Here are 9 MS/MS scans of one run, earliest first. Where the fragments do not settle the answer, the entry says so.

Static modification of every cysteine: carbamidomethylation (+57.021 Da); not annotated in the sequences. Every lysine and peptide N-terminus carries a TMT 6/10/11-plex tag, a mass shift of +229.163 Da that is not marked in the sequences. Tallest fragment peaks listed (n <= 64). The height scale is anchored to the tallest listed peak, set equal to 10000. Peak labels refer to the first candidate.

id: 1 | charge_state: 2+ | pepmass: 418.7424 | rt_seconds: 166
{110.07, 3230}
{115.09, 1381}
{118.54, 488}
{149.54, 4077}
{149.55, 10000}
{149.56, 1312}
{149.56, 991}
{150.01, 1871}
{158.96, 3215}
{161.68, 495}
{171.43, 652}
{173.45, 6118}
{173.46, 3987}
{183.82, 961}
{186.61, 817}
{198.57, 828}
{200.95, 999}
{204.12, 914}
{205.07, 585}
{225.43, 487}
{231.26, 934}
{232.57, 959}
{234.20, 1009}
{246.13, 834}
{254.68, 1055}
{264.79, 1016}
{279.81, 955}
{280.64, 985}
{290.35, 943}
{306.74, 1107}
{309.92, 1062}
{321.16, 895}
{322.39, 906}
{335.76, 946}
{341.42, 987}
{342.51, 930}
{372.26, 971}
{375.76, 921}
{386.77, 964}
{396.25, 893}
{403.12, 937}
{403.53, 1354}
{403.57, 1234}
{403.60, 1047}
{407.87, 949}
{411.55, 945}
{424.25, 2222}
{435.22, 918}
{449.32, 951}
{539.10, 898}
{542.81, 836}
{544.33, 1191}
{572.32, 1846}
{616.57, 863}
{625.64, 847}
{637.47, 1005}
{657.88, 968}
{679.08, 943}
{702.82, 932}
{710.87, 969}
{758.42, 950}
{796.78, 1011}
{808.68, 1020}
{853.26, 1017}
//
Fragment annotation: none
ID: unknown

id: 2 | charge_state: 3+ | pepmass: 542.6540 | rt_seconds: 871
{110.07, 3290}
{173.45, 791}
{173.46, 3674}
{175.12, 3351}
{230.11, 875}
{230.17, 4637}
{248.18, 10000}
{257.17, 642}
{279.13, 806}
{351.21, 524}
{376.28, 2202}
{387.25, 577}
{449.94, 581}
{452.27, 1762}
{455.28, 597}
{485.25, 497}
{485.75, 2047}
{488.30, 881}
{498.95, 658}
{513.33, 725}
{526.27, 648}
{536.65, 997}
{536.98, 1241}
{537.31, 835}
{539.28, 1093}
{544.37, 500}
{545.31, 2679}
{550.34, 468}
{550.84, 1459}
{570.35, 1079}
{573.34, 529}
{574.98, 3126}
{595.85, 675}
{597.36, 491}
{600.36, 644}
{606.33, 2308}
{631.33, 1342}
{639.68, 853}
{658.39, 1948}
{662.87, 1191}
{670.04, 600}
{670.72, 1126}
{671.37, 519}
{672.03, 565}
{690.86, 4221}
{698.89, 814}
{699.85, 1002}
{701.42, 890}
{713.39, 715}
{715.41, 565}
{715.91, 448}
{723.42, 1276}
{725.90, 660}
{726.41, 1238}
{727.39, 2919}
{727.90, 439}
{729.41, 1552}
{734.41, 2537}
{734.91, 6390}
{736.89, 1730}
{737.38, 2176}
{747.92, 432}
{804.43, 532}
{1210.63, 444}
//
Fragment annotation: none
ID: unknown

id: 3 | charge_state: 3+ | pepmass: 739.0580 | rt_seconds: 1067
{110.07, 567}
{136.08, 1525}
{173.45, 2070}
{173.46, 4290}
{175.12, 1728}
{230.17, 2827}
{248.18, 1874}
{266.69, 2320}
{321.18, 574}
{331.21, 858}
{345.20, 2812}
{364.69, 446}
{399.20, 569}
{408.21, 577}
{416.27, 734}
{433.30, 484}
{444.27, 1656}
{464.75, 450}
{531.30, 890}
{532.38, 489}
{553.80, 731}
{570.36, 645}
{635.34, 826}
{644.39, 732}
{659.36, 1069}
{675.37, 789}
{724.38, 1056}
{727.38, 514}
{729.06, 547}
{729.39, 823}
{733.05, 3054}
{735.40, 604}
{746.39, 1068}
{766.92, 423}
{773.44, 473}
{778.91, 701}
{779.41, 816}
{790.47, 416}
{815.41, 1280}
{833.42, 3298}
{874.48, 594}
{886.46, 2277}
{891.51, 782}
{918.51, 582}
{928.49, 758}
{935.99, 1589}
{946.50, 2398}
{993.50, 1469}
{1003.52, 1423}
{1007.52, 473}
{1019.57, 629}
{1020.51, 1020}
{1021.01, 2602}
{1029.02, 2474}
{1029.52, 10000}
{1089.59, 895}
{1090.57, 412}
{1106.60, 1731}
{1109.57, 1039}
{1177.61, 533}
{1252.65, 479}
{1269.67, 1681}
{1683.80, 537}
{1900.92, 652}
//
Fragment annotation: none
ID: unassigned

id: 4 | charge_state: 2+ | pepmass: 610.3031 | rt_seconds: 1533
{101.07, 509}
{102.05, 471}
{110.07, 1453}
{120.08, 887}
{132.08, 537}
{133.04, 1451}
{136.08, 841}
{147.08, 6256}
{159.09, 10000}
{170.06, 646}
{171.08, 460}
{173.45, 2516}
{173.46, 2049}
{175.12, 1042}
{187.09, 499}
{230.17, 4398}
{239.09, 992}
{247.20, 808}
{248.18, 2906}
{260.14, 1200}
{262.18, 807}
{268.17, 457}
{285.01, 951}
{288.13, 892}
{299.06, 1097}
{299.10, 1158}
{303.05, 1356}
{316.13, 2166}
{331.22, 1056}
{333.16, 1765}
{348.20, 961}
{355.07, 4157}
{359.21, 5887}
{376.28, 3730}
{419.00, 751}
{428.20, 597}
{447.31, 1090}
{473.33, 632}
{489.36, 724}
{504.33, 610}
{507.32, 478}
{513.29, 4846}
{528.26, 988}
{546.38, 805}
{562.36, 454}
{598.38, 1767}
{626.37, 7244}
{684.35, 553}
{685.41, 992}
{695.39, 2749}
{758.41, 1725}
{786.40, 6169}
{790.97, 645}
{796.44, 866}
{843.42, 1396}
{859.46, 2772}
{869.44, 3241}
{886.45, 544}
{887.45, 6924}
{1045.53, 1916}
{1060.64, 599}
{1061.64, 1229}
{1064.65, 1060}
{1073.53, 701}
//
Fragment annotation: none
ID: none found

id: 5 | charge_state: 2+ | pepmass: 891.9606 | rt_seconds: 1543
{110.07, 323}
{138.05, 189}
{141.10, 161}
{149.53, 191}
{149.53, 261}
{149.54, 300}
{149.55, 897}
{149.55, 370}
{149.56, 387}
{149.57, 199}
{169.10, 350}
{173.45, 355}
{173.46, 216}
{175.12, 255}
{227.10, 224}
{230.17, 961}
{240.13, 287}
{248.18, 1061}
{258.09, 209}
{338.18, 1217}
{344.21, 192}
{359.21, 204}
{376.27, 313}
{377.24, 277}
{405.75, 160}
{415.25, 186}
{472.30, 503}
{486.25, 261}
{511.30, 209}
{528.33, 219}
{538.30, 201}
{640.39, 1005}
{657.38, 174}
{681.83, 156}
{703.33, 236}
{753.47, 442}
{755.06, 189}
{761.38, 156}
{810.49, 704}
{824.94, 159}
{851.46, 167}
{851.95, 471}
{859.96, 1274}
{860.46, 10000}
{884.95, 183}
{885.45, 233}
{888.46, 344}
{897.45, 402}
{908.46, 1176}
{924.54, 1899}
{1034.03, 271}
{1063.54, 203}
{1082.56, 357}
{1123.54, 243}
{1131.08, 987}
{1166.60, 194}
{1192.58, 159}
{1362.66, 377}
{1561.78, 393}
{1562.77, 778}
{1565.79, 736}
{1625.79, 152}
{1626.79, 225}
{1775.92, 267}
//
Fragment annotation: none
ID: no reliable match

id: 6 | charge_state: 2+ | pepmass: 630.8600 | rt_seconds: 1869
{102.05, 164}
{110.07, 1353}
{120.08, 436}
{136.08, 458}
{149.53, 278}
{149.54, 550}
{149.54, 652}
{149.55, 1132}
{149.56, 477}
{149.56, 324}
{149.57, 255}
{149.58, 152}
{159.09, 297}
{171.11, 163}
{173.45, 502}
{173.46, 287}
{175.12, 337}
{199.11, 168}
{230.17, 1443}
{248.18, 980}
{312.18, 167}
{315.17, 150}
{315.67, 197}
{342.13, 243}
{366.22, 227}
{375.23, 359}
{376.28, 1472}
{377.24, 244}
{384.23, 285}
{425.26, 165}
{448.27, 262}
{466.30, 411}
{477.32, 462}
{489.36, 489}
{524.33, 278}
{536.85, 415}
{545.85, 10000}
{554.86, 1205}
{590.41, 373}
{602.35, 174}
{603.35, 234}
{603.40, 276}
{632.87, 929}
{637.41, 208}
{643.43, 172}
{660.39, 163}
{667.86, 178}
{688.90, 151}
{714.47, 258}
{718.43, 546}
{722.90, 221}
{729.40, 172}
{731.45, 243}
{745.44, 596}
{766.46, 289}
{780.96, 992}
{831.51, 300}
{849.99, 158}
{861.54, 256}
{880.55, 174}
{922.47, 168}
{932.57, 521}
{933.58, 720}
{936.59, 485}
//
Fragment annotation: none
ID: no confident match

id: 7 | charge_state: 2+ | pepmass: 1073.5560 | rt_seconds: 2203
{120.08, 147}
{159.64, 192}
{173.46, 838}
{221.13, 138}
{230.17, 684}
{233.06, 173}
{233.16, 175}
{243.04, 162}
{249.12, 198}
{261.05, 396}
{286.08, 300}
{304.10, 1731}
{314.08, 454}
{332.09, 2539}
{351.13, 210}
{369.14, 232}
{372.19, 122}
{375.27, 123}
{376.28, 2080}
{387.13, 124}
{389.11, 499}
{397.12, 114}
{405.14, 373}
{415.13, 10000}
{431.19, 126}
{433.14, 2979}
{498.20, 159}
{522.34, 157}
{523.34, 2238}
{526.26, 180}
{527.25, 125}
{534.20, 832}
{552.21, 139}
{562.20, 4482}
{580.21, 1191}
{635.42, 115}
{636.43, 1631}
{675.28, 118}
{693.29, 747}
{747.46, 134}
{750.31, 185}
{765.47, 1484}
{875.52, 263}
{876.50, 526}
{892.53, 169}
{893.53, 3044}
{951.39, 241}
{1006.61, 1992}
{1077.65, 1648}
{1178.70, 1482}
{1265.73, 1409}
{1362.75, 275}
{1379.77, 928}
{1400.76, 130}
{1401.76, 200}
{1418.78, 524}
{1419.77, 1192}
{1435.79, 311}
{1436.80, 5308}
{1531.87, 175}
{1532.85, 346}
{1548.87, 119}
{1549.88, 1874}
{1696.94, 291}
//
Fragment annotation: none
ID: no peptide assigned

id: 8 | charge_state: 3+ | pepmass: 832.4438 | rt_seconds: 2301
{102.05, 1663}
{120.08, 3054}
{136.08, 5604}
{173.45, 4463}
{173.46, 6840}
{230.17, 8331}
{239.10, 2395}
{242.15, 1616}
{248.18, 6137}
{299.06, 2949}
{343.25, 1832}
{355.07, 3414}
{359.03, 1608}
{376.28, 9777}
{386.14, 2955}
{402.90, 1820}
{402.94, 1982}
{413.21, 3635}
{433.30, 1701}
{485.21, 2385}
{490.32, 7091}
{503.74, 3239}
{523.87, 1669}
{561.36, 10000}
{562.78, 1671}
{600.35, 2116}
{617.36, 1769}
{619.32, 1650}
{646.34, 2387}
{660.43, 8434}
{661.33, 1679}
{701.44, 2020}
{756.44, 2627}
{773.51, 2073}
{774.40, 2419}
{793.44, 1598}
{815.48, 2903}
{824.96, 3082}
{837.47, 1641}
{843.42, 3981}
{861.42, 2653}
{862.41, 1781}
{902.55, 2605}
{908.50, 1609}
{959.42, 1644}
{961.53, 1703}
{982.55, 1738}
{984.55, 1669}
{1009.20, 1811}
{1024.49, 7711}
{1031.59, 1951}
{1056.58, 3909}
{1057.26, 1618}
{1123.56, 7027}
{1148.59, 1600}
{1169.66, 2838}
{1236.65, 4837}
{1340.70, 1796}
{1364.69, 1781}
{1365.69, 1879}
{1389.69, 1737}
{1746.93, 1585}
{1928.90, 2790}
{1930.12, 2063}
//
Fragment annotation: none
ID: unidentified

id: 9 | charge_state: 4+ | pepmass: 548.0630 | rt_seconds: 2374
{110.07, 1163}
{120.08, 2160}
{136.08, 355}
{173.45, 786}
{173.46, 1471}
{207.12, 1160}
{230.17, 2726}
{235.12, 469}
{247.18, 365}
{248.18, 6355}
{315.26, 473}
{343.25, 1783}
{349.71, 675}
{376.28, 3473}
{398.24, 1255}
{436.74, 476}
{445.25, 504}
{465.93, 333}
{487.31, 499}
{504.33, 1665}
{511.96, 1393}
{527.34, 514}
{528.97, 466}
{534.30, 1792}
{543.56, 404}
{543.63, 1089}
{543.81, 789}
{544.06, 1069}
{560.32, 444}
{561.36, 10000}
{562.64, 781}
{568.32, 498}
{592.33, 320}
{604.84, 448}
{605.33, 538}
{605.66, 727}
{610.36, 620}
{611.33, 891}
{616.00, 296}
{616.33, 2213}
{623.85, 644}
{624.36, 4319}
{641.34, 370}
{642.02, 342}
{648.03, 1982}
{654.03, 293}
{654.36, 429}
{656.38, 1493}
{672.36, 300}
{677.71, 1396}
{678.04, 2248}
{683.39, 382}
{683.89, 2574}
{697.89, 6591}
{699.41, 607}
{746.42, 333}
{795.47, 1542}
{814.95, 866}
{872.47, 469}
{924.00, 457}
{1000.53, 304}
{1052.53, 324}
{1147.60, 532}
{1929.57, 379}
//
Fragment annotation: none
ID: unassigned

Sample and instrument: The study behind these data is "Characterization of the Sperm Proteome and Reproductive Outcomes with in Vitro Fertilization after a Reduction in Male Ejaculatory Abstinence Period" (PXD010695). Sample: Homo sapiens. The study asks why semen from a short ejaculatory abstinence gives better sperm quality and IVF outcomes. Normal men gave a semen sample after 3–7 days of abstinence and a second one after 1–3 hours, and sperm proteomes and protein lysine modifications were compared between the two abstinence periods. The sample: material: sperm from semen; clinical group: normal. Digested with trypsin. Peptides were fragmented with HCD and the spectra were recorded on Orbitrap Fusion.